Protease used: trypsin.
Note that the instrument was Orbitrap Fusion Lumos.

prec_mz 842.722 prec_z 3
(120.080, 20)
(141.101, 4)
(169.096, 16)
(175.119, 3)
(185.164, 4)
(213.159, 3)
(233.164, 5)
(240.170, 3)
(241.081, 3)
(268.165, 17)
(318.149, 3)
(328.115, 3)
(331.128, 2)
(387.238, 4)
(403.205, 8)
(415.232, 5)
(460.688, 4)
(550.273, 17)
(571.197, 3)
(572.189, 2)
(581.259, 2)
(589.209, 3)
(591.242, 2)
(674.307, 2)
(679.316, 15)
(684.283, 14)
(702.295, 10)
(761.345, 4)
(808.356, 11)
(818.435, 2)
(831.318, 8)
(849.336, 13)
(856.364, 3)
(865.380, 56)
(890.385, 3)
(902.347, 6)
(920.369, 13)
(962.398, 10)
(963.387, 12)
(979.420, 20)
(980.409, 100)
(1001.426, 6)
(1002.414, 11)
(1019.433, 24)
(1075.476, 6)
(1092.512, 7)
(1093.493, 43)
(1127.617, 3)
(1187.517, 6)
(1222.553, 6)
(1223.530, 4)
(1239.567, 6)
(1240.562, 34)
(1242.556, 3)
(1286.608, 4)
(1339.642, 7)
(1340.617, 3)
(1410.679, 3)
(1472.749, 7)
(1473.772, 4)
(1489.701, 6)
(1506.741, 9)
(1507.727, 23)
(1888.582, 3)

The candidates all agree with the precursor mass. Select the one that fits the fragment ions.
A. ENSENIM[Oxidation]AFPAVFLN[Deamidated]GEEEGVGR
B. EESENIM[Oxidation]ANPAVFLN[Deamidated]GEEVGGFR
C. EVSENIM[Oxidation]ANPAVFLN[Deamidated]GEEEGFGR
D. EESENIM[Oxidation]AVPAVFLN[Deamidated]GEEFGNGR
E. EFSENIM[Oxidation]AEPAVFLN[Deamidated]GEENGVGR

D; EESENIM[Oxidation]AVPAVFLN[Deamidated]GEEFGNGR. Matched b and y fragment ions: 2 for A, 5 for B, 2 for C, 19 for D and 1 for E.

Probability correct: 99%
Fragment ions: {"y1+ +R": 175.12, "y4+ +GNG": 403.21, "y5+ +F": 550.27, "y6+ +E": 679.32, "y7+ +E": 808.36, "y8+ +G": 865.38, "y9+ +N[Deamidated]": 980.41, "y10+ +L": 1093.49, "y11+ +F": 1240.56, "y12+ +V": 1339.64, "y13+ +A": 1410.68, "y14+ +P": 1507.73, "b5+": 589.21, "b6+ +I": 702.30, "b7+ +M[Oxidation]": 849.34, "b8+ +A": 920.37, "b9+ +V": 1019.43, "b11+ +PA": 1187.52, "b12+ +V": 1286.61, "y9-H2O+": 962.40, "y9-NH3+": 963.39, "y10-H2O+": 1075.48, "y11-H2O+": 1222.55, "y11-NH3+": 1223.53, "y14-H2O+": 1489.70, "b2-H2O+": 241.08, "b3-H2O+": 328.12, "b5-H2O+": 571.20, "b5-NH3+": 572.19, "b6-H2O+": 684.28, "b7-H2O+": 831.32, "b8-CH4SO+": 856.36, "b8-H2O+": 902.35, "b9-H2O+": 1001.43, "b9-NH3+": 1002.41, "internal PA-CO": 141.10, "internal PA": 169.10, "internal AVP": 268.17, "internal M[Oxidation]AV": 318.15, "internal SEN": 331.13, "internal PAVF": 415.23, "imm F": 120.08}